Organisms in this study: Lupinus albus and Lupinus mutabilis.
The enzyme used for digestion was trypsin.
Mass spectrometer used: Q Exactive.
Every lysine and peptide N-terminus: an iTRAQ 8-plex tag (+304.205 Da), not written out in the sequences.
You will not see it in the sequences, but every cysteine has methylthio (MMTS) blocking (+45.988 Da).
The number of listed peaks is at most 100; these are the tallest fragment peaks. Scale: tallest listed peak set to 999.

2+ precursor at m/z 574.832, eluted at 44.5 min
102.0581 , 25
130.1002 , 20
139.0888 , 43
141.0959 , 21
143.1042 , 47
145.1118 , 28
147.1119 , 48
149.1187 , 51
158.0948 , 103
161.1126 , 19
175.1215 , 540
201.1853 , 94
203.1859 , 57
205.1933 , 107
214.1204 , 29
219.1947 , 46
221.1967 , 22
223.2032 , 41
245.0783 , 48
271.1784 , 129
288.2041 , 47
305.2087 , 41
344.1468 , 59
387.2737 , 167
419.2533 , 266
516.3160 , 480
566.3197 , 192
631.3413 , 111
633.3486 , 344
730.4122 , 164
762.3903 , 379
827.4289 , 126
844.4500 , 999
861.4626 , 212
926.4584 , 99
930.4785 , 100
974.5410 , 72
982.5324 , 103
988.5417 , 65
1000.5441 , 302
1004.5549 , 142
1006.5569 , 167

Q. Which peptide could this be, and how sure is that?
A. NVDEVLR
Estimated confidence: very high, 99%

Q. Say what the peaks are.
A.
m/z 158.0948: y1-17
m/z 175.1215: y1
m/z 245.0783: internal DE
m/z 271.1784: y2-17
m/z 288.2041: y2
m/z 344.1468: internal VDE
m/z 387.2737: y3
m/z 419.2533: b1
m/z 516.3160: y4
m/z 566.3197: precursor-17^2
m/z 631.3413: y5
m/z 633.3486: b3
m/z 730.4122: y6
m/z 762.3903: b4
m/z 844.4500: b5-17
m/z 861.4626: b5
m/z 974.5410: b6

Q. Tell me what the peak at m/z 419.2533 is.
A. That peak, m/z 419.2533, is b1: the first residue (N), charge 1+.

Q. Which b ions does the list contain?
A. b1, b3, b4, b5 and b6.

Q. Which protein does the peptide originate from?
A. Peroxiredoxin (LLUT_LOCUS25857, A0AAV1XU52, Lupinus luteus), residues 151 to 157.

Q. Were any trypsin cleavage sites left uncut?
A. None present.